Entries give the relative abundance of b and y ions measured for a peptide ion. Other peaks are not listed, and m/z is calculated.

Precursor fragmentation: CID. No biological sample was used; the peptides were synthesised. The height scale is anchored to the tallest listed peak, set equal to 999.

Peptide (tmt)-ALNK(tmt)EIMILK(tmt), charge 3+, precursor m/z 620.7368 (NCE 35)
'1371.843': 10 <b8>
'1258.759': 30 <b7>
'1127.719': 20 <b6>
'1014.635': 20 <b5>
'975.611': 70 <y6>
'846.568': 260 <y5>
'780.502': 360 <y9++>
'742.967': 380 <b9++>
'733.484': 509 <y4>
'723.960': 240 <y8++>
'686.425': 589 <b8++>
'666.938': 80 <y7++>
'629.883': 679 <b7++>
'602.444': 659 <y3>
'564.363': 999 <b6++>
'528.334': 60 <b3>
'507.821': 899 <b5++>
'489.360': 480 <y2>
'488.309': 40 <y6++>
'443.300': 150 <b4++>
'423.788': 10 <y5++>
'414.291': 110 <b2>
'376.276': 509 <y1>
'367.246': 10 <y4++>
'301.726': 10 <y3++>
'301.207': 130 <b1>

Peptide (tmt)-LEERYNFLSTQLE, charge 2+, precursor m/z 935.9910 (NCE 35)
'1610.838': 20 <b11>
'1528.728': 30 <y12>
'1482.779': 30 <b10>
'1399.685': 70 <y11>
'1381.731': 60 <b9>
'1294.699': 130 <b8>
'1270.643': 50 <y10>
'1181.615': 60 <b7>
'1034.547': 50 <b6>
'920.504': 20 <b5>
'862.464': 390 <b12++>
'837.435': 20 <y7>
'805.922': 999 <b11++>
'757.441': 40 <b4>
'741.893': 100 <b10++>
'700.346': 10 <y11++>
'691.369': 100 <b9++>
'690.367': 10 <y6>
'647.853': 100 <b8++>
'601.339': 50 <b3>
'591.311': 40 <b7++>
'577.283': 50 <y5>
'517.777': 20 <b6++>
'472.297': 80 <b2>
'343.254': 30 <b1>

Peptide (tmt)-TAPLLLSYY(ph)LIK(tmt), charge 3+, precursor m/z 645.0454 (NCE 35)
'1444.769': 21 <b10>
'1331.685': 21 <b9>
'1095.569': 11 <y6>
'1088.655': 84 <b8>
'1008.537': 32 <y5>
'925.592': 116 <b7>
'845.474': 168 <y4>
'838.560': 315 <b6>
'766.441': 21 <y10++>
'725.476': 147 <b5>
'661.372': 21 <y8++>
'612.392': 179 <b4>
'604.830': 95 <y7++>
'602.444': 221 <y3>
'548.288': 368 <y6++>
'504.772': 179 <y5++>
'499.308': 21 <b3>
'489.360': 315 <y2>
'402.255': 42 <b2>
'376.276': 999 <y1>
'331.218': 11 <b1>

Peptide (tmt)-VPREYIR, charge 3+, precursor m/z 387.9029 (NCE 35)
'874.498': 27 <b5>
'833.463': 13 <y6>
'582.393': 27 <b3>
'580.309': 386 <y4>
'494.295': 999 <b6++>
'451.266': 453 <y3>
'437.753': 853 <b5++>
'426.291': 27 <b2>
'417.235': 400 <y6++>
'368.709': 773 <y5++>
'356.221': 373 <b4++>
'329.239': 746 <b1>
'291.700': 440 <b3++>
'288.203': 200 <y2>
'226.137': 27 <y3++>
'175.119': 426 <y1>

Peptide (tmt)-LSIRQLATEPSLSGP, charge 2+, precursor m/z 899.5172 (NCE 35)
'1682.964': 20 <b14>
'1625.942': 30 <b13>
'1538.910': 70 <b12>
'1455.780': 110 <y14>
'1425.826': 70 <b11>
'1368.748': 30 <y13>
'1255.664': 60 <y12>
'1241.741': 999 <b9>
'1112.699': 190 <b8>
'1011.651': 200 <b7>
'940.614': 130 <b6>
'858.420': 30 <y9>
'841.986': 809 <b14++>
'827.530': 100 <b5>
'813.475': 889 <b13++>
'787.383': 20 <y8>
'769.959': 589 <b12++>
'713.417': 480 <b11++>
'699.471': 120 <b4>
'686.336': 50 <y7>
'669.901': 110 <b10++>
'621.374': 410 <b9++>
'557.293': 350 <y6>
'543.370': 30 <b3>
'506.329': 20 <b7++>
'460.240': 10 <y5>
'430.286': 40 <b2>
'373.208': 10 <y4>
'343.254': 40 <b1>

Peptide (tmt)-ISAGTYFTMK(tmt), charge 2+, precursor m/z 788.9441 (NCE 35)
'1234.634': 999 <y9>
'1201.612': 120 <b9>
'1147.602': 380 <y8>
'1076.565': 589 <y7>
'1070.572': 340 <b8>
'1019.543': 320 <y6>
'969.524': 340 <b7>
'918.496': 370 <y5>
'822.456': 400 <b6>
'755.432': 569 <y4>
'659.393': 320 <b5>
'608.364': 529 <y3>
'574.305': 20 <y8++>
'558.345': 230 <b4>
'538.786': 10 <y7++>
'507.316': 310 <y2>
'501.323': 250 <b3>
'459.751': 20 <y5++>
'430.286': 380 <b2>
'376.276': 460 <y1>
'343.254': 679 <b1>

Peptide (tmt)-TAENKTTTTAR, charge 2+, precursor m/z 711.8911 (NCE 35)
'1248.663': 529 <b10>
'1177.626': 118 <b9>
'1076.578': 235 <b8>
'975.531': 176 <b7>
'874.483': 353 <b6>
'773.435': 118 <b5>
'650.347': 235 <y6>
'645.341': 59 <b4>
'624.835': 118 <b10++>
'549.299': 294 <y5>
'538.793': 118 <b8++>
'531.298': 118 <b3>
'511.267': 999 <y9++>
'448.251': 176 <y4>
'437.745': 59 <b6++>
'347.204': 59 <y3>

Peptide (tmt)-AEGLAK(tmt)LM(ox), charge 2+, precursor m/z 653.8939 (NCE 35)
'1141.734': 20 <b7>
'1028.651': 20 <b6>
'1006.580': 100 <y7>
'877.538': 220 <y6>
'820.516': 40 <y5>
'707.432': 90 <y4>
'671.393': 110 <b5>
'636.395': 100 <y3>
'600.355': 360 <b4>
'571.371': 999 <b7++>
'514.829': 729 <b6++>
'487.271': 80 <b3>
'430.250': 360 <b2>
'301.207': 140 <b1>

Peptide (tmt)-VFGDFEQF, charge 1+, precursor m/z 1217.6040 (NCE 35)
'1052.525': 999 <b7>
'924.466': 799 <b6>
'889.373': 90 <y7>
'795.424': 250 <b5>
'648.355': 879 <b4>
'533.328': 70 <b3>
'476.307': 100 <b2>

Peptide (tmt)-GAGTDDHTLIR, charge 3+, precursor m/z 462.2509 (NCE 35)
'754.421': 43 <y6>
'746.352': 521 <b6>
'639.394': 43 <y5>
'631.325': 869 <b5>
'605.817': 130 <b10++>
'549.781': 87 <y10++>
'549.275': 87 <b9++>
'516.298': 174 <b4>
'502.335': 999 <y4>
'492.733': 174 <b8++>
'442.209': 739 <b7++>
'435.227': 87 <y7++>
'415.250': 87 <b3>
'401.287': 348 <y3>
'377.714': 434 <y6++>
'320.200': 521 <y5++>
'288.203': 87 <y2>
'175.119': 174 <y1>

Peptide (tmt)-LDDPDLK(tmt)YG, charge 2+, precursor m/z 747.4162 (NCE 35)
'1151.578': 60 <y8>
'1036.551': 160 <y7>
'921.524': 999 <y6>
'898.472': 30 <b6>
'824.472': 10 <y5>
'785.388': 240 <b5>
'709.445': 480 <y4>
'670.361': 10 <b4>
'628.369': 130 <b7++>
'596.361': 40 <y3>
'573.308': 969 <b3>
'458.281': 210 <b2>
'343.254': 40 <b1>